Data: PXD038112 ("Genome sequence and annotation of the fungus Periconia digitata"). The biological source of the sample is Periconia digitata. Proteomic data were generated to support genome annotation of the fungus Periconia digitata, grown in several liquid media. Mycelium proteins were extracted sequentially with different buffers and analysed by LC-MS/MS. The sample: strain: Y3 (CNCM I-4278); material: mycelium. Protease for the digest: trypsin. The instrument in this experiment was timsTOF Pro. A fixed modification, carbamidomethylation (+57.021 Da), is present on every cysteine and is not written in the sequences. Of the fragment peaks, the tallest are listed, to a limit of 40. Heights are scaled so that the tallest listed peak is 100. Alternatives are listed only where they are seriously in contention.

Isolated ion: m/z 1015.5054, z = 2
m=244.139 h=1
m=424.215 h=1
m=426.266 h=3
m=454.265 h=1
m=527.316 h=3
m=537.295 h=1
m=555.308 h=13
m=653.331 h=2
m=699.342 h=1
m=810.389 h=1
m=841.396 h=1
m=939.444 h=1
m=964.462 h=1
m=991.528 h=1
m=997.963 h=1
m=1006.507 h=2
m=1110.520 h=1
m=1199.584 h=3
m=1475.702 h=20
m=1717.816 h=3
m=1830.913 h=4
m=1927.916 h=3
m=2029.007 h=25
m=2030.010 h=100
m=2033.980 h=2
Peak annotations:
mz,ion
810.389,y8
1110.520,y12
1475.702,y17
1717.816,y19
1830.913,y20
426.266,b4
555.308,b5
991.528,b11
964.462,y10-H2O
537.295,b5-H2O
527.316,a5
1006.507,p-H2O++
2030.010,p
Assignment: AQLLEPGPGGAGTAGTGFDVSK (90%)
Chemical formula: C88H140N24O31
Matched intensity: 78%
Bond coverage: 7 of 21
From protein: GTP-binding protein (PDIGIT_LOCUS6480, A0A9W4XUK9)